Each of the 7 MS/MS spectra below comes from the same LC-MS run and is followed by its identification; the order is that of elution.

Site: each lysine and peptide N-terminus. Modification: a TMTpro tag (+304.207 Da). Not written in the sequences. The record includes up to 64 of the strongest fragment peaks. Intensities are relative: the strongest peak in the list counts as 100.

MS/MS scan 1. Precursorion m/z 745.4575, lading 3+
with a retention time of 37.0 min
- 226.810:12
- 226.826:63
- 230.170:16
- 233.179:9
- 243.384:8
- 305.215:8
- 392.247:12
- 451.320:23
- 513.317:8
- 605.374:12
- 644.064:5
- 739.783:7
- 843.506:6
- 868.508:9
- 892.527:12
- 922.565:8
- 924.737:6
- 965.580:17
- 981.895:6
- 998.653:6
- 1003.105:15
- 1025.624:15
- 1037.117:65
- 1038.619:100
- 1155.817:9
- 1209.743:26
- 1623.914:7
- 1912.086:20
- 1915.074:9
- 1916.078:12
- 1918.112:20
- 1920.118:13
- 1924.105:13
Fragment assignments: {"y1": 451.320, "y3": 998.653, "y5": 1209.743, "y5^2": 605.374, "b1": 392.247, "b5": 1025.624, "b5^2": 513.317, "b9^2": 892.527, "prec-17^3": 739.783, "intact tag": 305.215}
Peptide call: SGSGKPNKDK (strong)

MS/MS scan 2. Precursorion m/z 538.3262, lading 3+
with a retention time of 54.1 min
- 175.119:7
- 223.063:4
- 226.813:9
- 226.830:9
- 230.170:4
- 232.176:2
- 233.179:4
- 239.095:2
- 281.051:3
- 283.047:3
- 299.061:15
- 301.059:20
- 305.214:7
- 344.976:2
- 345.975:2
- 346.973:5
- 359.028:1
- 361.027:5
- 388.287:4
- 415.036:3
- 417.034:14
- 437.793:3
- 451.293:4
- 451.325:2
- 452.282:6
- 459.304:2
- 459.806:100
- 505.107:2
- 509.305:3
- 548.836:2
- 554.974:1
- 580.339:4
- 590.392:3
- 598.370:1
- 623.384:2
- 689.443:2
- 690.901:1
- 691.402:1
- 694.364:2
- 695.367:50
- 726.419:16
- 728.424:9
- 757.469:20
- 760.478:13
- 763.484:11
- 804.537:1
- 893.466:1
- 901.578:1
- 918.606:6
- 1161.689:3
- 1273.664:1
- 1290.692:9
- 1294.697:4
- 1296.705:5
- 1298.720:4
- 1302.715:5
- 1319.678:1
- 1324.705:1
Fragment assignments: {"y1": 175.119, "y5": 918.606, "y5^2": 459.806, "y8": 1161.689, "b1": 452.282, "b2": 509.305, "b3": 580.339, "b4": 695.367, "b6": 893.466, "y2-17": 590.392, "y5-17": 901.578, "y5-17^2": 451.293, "intact tag": 305.214}
Peptide call: FGADPTLKR (very strong)

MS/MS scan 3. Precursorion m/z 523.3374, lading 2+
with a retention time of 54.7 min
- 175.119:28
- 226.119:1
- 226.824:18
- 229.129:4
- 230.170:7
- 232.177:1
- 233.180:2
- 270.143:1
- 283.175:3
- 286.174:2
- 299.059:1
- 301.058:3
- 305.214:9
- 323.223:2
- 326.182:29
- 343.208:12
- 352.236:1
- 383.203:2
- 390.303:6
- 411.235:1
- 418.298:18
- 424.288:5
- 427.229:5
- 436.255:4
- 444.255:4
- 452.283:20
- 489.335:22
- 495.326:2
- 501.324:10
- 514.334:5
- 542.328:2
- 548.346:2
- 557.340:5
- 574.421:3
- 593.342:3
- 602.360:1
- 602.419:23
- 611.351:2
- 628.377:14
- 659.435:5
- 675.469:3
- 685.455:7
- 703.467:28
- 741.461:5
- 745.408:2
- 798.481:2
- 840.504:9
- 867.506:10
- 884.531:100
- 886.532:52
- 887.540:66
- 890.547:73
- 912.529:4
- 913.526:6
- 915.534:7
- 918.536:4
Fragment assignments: {"y1": 175.119, "y3": 343.208, "y4": 444.255, "y5": 557.340, "y6": 628.377, "b1": 418.298, "b2": 489.335, "b3": 602.419, "b4": 703.467, "y2-17": 229.129, "y3-17": 326.182, "y4-17": 427.229, "y6-17": 611.351, "b4-18": 685.455, "a1": 390.303, "a3": 574.421, "a4": 675.469, "prec-18^2": 514.334, "int(TPA)": 270.143, "int(ALT)": 286.174, "intact tag": 305.214}
Peptide call: LALTPAR (very strong)

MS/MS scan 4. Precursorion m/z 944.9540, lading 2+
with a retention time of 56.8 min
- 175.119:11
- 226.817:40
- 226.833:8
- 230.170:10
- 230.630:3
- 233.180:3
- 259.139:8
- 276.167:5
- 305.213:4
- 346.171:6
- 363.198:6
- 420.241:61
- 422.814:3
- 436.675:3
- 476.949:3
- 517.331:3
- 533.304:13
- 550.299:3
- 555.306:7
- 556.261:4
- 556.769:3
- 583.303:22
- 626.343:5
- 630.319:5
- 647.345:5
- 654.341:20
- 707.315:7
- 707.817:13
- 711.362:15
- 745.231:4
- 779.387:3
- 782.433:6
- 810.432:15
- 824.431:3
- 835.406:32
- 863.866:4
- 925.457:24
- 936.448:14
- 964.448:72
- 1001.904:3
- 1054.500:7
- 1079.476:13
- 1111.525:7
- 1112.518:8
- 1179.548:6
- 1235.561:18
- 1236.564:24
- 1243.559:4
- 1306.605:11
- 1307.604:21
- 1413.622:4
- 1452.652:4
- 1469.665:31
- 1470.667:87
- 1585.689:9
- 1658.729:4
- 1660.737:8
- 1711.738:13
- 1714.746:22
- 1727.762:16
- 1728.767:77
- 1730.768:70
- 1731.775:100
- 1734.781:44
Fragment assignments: {"y1": 175.119, "y2": 276.167, "y3": 363.198, "y5": 533.304, "y6": 647.345, "y8": 835.406, "y9": 964.448, "y10": 1079.476, "y12": 1235.561, "y13": 1306.605, "y14": 1469.665, "b1": 420.241, "b2": 583.303, "b3": 654.341, "b4": 711.362, "b5": 810.432, "b6": 925.457, "b7": 1054.500, "b8": 1111.525, "b11": 1413.622, "y2-17": 259.139, "y3-17": 346.171, "y6-17": 630.319, "y14-17": 1452.652, "a2": 555.306, "a3": 626.343, "a5": 782.433, "prec-17^2": 936.448, "intact tag": 305.213, "b8 isotope": 1112.518, "y12 isotope": 1236.564}
Peptide call: DYAGVDEGMNGLSTR (very strong)

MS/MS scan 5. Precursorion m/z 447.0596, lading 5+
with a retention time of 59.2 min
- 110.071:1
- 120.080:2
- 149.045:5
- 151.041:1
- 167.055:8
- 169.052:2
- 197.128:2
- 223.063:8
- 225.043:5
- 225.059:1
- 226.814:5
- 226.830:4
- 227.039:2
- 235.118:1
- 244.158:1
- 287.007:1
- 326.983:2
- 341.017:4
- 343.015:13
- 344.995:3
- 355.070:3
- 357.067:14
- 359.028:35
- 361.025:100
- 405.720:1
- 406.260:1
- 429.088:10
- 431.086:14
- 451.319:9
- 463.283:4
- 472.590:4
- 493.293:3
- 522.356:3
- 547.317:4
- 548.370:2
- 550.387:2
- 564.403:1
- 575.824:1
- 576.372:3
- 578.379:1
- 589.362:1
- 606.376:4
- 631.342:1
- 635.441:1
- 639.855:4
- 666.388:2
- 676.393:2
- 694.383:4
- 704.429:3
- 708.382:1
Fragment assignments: {"y4^2": 244.158, "y7^2": 405.720, "y10^2": 575.824, "y11^2": 639.855, "y12^2": 708.382, "y12^3": 472.590, "b1": 406.260, "b2": 493.293, "b3": 606.376, "y11-17^2": 631.342, "a3": 578.379, "imm. H": 110.071}
Peptide call: TSLIPHQLNIAHDVGRR (strong)

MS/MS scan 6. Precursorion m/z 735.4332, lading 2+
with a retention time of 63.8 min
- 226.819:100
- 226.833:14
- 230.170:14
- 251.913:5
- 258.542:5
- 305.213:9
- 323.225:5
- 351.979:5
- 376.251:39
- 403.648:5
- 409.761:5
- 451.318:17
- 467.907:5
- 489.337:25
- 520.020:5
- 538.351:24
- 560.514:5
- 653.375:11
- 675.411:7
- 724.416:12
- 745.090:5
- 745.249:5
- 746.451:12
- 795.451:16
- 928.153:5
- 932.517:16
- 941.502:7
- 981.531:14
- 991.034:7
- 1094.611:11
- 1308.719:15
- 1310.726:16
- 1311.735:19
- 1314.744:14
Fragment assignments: {"y1": 451.318, "y2": 538.351, "y3": 653.375, "y4": 724.416, "y5": 795.451, "y6": 981.531, "y7": 1094.611, "b1": 376.251, "b2": 489.337, "b3": 675.411, "b4": 746.451, "b6": 932.517, "intact tag": 305.213}
Peptide call: AIWAADSK (very strong)

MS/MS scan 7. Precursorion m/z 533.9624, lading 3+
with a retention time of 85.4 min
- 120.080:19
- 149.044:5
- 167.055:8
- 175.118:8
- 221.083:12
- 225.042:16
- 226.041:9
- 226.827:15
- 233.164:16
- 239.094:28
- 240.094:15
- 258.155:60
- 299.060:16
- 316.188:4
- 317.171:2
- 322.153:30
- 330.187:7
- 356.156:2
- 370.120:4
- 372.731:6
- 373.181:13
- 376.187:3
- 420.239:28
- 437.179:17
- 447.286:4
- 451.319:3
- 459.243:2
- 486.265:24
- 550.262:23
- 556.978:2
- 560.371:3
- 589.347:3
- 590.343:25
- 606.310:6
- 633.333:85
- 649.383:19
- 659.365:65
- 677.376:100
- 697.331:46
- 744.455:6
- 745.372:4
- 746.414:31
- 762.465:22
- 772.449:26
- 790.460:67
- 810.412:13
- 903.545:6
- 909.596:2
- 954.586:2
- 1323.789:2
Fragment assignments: {"y1": 175.118, "y2": 322.153, "y3": 437.179, "y4": 550.262, "y5": 697.331, "y6": 810.412, "b1": 420.239, "b3": 590.343, "b4": 677.376, "b5": 790.460, "b6": 903.545, "y2-64": 258.155, "y3-64": 373.181, "y4-64": 486.265, "y5-64": 633.333, "y6-64": 746.414, "b4-18": 659.365, "b5-18": 772.449, "a4": 649.383, "a5": 762.465, "int(FID)": 376.187, "imm. F": 120.080}
Peptide call: DLGSLIFIDM(ox)R (very strong)

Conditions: Digested with trypsin. The instrument was Orbitrap Fusion Lumos.